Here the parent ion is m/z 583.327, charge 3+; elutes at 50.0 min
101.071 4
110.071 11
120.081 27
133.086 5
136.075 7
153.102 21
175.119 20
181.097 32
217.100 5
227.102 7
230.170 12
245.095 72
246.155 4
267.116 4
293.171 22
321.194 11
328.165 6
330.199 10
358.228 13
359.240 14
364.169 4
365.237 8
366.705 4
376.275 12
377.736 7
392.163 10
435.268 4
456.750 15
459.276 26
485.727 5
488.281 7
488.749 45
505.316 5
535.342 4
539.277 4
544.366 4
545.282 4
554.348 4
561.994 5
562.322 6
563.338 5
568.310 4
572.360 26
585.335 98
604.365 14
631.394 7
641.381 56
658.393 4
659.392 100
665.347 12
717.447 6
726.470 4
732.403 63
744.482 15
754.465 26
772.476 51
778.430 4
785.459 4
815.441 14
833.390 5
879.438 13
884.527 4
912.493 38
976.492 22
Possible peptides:
1) [TMT6plex]-QTLSLPM[Oxidation]FPELAR: almost certain, 99%
Modifications: a TMT 6/10/11-plex tag on the N-terminus and oxidation on M7 | Chemical formula: C76[13C]4H131N18[15N]O22S | Protein match: DegT/DnrJ/EryC1/StrS family aminotransferase (E8L03_01805, A0ABX6NAX2) | Protein positions: 340-352 | Species: Oceanidesulfovibrio marinus | Neutral mass: 1746.959 Da | Order taken from the database: none
Peak annotations: 101.071 Imm-Q, 120.081 Imm-F, 175.119 y(1)+, 217.100 int. PM[Oxidation]-CO, 227.102 int. PE, 230.170 tag ion, 245.095 int. PM[Oxidation], 246.155 y(2)+, 293.171 y(5)++, 358.228 b(1)+, 359.240 y(3)+, 366.705 y(6)++, 392.163 int. PM[Oxidation]F, 456.750 y(8)-CH4SO++, 459.276 b(2)+, 488.281 y(4)+, 488.749 y(8)++, 544.366 a(3)+, 554.348 b(3)-H2O+, 561.994 prec-CH4SO+++, 568.310 y(5)-NH3+, 572.360 b(3)+, 585.335 y(5)+, 631.394 a(4)+, 641.381 b(4)-H2O+, 659.392 b(4)+, 732.403 y(6)+, 744.482 a(5)+, 754.465 b(5)-H2O+, 772.476 b(5)+, 815.441 y(7)-CH4SO+, 879.438 y(7)+, 912.493 y(8)-CH4SO+, 976.492 y(8)+

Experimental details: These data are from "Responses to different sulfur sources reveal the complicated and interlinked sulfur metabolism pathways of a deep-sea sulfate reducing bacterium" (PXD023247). The sample derives from Oceanidesulfovibrio marinus. Conditions of this sample: run type: fraction series; strain: CS1; material: cells. The protease used was trypsin. Peptides were fragmented with HCD and the spectra were recorded on Q Exactive Plus.